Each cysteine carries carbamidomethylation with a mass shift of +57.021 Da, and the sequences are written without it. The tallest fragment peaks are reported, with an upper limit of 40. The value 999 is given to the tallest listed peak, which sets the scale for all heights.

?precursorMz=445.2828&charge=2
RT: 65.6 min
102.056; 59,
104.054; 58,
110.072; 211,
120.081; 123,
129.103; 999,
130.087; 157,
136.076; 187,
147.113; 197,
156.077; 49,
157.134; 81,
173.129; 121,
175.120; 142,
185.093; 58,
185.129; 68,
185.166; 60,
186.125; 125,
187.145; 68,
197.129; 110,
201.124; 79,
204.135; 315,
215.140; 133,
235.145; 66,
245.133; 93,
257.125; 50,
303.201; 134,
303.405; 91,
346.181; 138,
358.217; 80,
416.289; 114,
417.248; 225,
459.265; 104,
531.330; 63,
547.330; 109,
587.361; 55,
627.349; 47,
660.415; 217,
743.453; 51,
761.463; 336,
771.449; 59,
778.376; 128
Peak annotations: 104.054 M immonium | 129.103 y1-H2O+ | 130.087 y1-NH3+ | 147.113 y1+ | 186.125 y2-H2O+ | 204.135 y2+ | 303.201 y3+ | 346.181 internal TLM | 358.217 internal LML | 416.289 y4+ | 459.265 internal TLML | 547.330 y5+ | 587.361 b5+ | 660.415 y6+ | 743.453 b7+ | 761.463 y7+
Rank 1: KTLMLVGK - 99%
Modifications: none
Theoretical neutral mass: 888.5467 Da
Share of listed intensity explained: 57%
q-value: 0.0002
Organism: Drosophila melanogaster

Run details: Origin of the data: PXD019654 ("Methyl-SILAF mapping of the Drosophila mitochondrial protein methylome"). Biological source: Drosophila melanogaster. Peptides were generated by digestion with trypsin. Fragmentation was carried out by HCD.